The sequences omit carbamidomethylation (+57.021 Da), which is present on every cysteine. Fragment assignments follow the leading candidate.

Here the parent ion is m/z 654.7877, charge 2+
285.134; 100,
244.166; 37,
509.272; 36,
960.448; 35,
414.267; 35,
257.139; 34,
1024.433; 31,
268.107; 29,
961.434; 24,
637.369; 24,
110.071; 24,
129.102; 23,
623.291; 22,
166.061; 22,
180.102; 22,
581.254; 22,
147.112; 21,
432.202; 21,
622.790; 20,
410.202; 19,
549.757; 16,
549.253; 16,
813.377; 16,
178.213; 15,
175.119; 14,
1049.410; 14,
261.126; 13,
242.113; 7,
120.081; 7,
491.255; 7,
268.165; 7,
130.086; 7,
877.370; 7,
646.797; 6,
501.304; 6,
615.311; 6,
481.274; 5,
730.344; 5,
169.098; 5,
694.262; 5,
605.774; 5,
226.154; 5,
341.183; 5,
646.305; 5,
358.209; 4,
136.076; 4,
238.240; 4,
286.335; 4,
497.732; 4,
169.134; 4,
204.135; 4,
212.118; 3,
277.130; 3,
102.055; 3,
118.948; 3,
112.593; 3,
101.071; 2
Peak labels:
147.112: y1
244.166: y2
358.209: y3
615.311: y5
730.344: y6
877.370: y7
1024.433: y8
581.254: y9 2+
285.134: b2
432.202: b3
694.262: b5
129.102: y1-H2O
130.086: y1-NH3
226.154: y2-H2O
341.183: y3-NH3
813.377: y7-CH4SO
960.448: y8-CH4SO
549.253: y9-CH4SO 2+
257.139: a2
622.790: p-CH4SO 2+
101.071: imm(Q)
102.055: imm(E)
110.071: imm(H)
120.081: imm(F)
549.757: y9-CH4SO 2+ 13C
623.291: p-CH4SO 2+ 13C
Candidates:
  FHFM(ox)DEQNPK, high
Modifications: oxidation on M4; Elemental formula: C58H81N15O18S; Error: +0.3 ppm; Matched intensity: 58%; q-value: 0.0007; Order taken from the database: E6-Q7

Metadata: The sample: run type: standard; material: synthetic tryptic peptide pool. The spectra come from Orbitrap Fusion ETD, and fragmentation was by HCD. No biological sample was used; the peptides were synthesised.